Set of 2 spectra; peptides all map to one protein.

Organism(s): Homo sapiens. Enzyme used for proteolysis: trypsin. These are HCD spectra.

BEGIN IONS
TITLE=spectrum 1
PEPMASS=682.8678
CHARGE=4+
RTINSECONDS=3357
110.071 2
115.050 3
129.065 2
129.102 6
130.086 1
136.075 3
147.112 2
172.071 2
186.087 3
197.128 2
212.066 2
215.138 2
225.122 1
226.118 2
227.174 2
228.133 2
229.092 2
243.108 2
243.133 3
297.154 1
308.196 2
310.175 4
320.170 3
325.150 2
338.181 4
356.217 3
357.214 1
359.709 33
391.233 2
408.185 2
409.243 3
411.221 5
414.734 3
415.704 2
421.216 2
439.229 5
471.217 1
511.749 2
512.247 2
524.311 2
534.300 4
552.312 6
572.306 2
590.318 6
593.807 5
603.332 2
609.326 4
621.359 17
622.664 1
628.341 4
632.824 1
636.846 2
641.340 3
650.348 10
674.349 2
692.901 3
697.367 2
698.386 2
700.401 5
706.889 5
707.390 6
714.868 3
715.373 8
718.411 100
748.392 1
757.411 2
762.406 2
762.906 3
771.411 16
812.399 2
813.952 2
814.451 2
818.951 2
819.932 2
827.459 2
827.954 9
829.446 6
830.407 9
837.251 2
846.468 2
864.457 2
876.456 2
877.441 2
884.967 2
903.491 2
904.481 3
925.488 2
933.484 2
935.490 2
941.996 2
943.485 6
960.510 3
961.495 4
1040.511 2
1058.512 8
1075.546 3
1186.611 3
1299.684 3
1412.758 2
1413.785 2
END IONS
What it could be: {"ISHTLYDLDKIIELNGGQPPLTYK": "99%"}
Explained peaks:
Imm-H: 110.07
internal GG: 115.05
y1-H2O: 129.10
y1-NH3: 130.09
Imm-Y: 136.08
y1: 147.11
internal NG: 172.07
internal GQ: 186.09
internal TL-H2O: 197.13
internal TL: 215.14
internal IE-H2O: 225.12
internal QP: 226.12
internal II: 227.17
internal LN: 228.13
internal NGG: 229.09
internal GGQ: 243.11
internal IE: 243.13
internal PPL: 308.20
y2: 310.18
b3-H2O: 320.17
b3: 338.18
internal IIE: 356.22
internal LDK: 357.21
y6^2: 359.71
internal PPLT: 409.24
y3: 411.22
y7-H2O^2: 414.73
b7^2: 415.70
b4-H2O: 421.22
b4: 439.23
y4: 524.31
b5-H2O: 534.30
b5: 552.31
internal PPLTY: 572.31
b15^3: 590.32
b10^2: 593.81
b16^3: 609.33
y5: 621.36
b11-H2O^2: 641.34
b11^2: 650.35
b6-H2O: 697.37
y6-H2O: 700.40
b12^2: 706.89
b12^2+i: 707.39
b6: 715.37
y6: 718.41
b13-H2O^2: 762.41
b13-H2O^2+i: 762.91
b13^2: 771.41
b14-H2O^2: 818.95
y15-NH3^2: 827.46
b14^2: 827.95
y7-NH3: 829.45
b7: 830.41
y7: 846.47
b15-NH3^2: 876.46
b15^2: 884.97
y8: 903.49
b16-H2O^2: 904.48
b17-NH3^2: 933.48
b17^2: 942.00
b8: 943.49
y9: 960.51
b9: 1058.51
b10: 1186.61
b11: 1299.68

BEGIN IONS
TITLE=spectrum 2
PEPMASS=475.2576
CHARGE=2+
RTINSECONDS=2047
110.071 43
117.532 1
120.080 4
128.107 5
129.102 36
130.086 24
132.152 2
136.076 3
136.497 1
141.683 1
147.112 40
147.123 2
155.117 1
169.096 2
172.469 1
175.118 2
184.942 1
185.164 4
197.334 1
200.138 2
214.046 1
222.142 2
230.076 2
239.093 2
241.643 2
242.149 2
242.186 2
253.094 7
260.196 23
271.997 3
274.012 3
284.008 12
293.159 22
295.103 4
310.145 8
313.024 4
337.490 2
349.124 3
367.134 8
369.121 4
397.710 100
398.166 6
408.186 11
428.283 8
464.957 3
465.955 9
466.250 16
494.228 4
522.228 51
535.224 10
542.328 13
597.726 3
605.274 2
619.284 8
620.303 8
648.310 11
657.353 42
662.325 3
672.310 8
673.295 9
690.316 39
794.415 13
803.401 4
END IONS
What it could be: {"(+42.01)-LHDNPALK": "99%"}
Explained peaks:
Imm-H: 110.07
a1: 128.11
y1-H2O: 129.10
y1-NH3: 130.09
y1: 147.11
internal PA: 169.10
internal DN: 230.08
y2-H2O: 242.19
internal HD: 253.09
y2: 260.20
b2: 293.16
b5^2: 310.15
internal HDN: 367.13
y7^2: 397.71
internal DNPA: 398.17
b3: 408.19
y4: 428.28
precursor-H2O^2: 466.25
b4: 522.23
y5: 542.33
b5: 619.28
y6: 657.35
a6: 662.33
b6-H2O: 672.31
b6-NH3: 673.30
b6: 690.32
y7: 794.42
b7: 803.40

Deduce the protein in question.
Cryptochrome-1 (CRY1, Q16526).

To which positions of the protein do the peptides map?
LHDNPALK (15-22), ISHTLYDLDKIIELNGGQPPLTYK (128-151).

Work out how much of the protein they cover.
A total of 32 of 586 residues (5%).